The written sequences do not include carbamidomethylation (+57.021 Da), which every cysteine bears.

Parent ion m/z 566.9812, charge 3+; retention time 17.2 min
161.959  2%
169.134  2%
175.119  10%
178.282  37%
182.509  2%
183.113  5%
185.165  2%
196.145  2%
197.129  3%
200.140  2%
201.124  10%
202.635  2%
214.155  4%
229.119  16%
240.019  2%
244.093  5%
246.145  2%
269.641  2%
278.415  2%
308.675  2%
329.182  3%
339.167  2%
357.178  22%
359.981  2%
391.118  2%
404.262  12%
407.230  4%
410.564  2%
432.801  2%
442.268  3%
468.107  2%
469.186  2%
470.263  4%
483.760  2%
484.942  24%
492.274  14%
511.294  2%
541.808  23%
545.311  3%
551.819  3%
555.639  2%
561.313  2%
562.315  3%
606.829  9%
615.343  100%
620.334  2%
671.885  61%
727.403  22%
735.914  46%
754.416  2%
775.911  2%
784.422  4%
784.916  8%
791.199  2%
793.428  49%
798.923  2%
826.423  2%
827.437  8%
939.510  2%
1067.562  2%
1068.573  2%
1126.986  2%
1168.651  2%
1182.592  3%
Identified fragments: 175.119 = y1 +R, 404.262 = y3 +TK, 202.635 = y3²⁺, 308.675 = y5²⁺ +PD, 827.437 = y7 +PN, 492.274 = y8²⁺ +R, 541.808 = y9²⁺ +V, 615.343 = y10²⁺ +F, 671.885 = y11²⁺ +I, 735.914 = y12²⁺ +Q, 793.428 = y13²⁺ +D, 229.119 = b2 +LD, 357.178 = b3 +Q, 470.263 = b4 +I, 483.760 = y8-NH3²⁺, 606.829 = y10-NH3²⁺, 727.403 = y12-NH3²⁺, 784.422 = y13-H2O²⁺, 784.916 = y13-NH3²⁺, 339.167 = b3-H2O, 201.124 = a2, 329.182 = a3, 442.268 = a4, 244.093 = int(DQ)
Putative peptide: LDQIFVRPNPDTKR
Certainty: confident, 99%
Modified residues: none
Molecular formula: C75H123N23O22
Calculated mass: 1697.9213 Da
Mass error: +0.3 ppm
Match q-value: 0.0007
Observed mass: 1697.922 Da

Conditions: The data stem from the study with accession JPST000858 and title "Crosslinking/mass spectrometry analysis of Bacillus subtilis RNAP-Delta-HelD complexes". Sample conditions: organism: Bacillus subtilis; material: purified RNA polymerase complex; genotype: RNAP from helD and rpoE (delta) deletion strain; treatment: HelD added; extract: SEC-enriched crosslinked peptides; fraction: SEC fraction 6. Proteolytic enzyme: trypsin. Instrument: Orbitrap Fusion Lumos.